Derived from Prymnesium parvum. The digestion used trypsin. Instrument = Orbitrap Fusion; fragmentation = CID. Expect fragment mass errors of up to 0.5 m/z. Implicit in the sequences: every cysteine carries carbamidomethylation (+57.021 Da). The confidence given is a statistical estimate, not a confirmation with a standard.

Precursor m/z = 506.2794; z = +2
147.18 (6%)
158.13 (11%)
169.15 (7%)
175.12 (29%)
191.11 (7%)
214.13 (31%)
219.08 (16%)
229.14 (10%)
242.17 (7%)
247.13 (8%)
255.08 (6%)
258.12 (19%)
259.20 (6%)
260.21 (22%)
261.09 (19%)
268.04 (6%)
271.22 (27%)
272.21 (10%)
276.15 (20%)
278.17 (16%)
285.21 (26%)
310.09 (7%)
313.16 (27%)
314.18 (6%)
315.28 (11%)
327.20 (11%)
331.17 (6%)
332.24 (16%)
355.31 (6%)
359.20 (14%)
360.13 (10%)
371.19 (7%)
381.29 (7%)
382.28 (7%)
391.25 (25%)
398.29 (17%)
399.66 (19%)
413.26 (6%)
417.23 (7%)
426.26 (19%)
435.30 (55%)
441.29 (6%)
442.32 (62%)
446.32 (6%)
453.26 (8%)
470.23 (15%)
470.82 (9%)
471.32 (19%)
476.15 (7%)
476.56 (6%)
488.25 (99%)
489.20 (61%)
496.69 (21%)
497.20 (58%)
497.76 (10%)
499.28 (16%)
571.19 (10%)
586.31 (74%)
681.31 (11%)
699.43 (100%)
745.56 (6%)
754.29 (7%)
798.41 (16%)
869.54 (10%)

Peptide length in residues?
11 residues long.

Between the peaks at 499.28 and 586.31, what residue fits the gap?
Peak-to-peak difference 87.03; matches serine (S), residue mass 87.03.

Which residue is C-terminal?
K (lysine).

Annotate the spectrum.
- 147.18: y1
- 398.29: y4
- 499.28: y5
- 586.31: y6
- 699.43: y7
- 798.41: y8
- 399.66: y8++
- 869.54: y9
- 435.30: y9++
- 470.82: y10++
- 214.13: b3
- 313.16: b4
- 426.26: b5
- 285.21: a4
- 497.20: parent-H2O++

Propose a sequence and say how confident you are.
AAAVLSTHGGK [99%]